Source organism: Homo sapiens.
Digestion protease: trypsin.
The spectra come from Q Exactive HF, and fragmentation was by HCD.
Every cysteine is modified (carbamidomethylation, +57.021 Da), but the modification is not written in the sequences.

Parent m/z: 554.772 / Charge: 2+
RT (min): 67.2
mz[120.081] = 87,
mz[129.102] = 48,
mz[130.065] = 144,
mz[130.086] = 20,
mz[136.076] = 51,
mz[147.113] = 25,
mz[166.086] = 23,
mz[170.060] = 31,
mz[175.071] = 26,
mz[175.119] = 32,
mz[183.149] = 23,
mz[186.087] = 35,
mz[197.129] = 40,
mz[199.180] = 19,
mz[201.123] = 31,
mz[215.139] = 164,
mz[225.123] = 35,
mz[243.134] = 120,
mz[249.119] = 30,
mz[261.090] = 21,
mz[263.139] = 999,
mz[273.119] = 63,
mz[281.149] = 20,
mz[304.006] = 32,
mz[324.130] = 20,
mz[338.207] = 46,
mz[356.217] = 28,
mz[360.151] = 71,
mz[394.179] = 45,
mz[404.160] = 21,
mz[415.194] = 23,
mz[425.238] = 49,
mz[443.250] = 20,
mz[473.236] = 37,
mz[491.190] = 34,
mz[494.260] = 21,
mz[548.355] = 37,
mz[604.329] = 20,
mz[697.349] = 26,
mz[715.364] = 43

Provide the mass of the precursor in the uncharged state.
1107.529 Da, where the mass equals 2 times (m/z − 1.00728).

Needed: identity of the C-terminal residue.
Phenylalanine, i.e. F.

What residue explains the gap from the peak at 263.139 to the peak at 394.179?
Gap: 131.040 | Match: methionine (M) | Residue mass: 131.040

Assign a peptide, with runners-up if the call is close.
ELLSSGQMPF
Confidence in the match: 0.99
Next best: none

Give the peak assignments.
120.081 is Imm-F | 166.086 is y1 | 175.071 is int(SS) | 186.087 is int(GQ) | 201.123 is int(LS) | 215.139 is a2 | 225.123 is b2-H2O | 243.134 is b2 | 263.139 is y2 | 273.119 is int(SGQ) | 338.207 is b3-H2O | 356.217 is b3 | 360.151 is int(SSGQ) | 394.179 is y3 | 404.160 is int(SGQM) | 425.238 is b4-H2O | 443.250 is b4 | 697.349 is b7-H2O | 715.364 is b7

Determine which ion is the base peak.
The peak at m/z 263.139 comes from y2, that is, the last 2 residues (PF), charge 1+.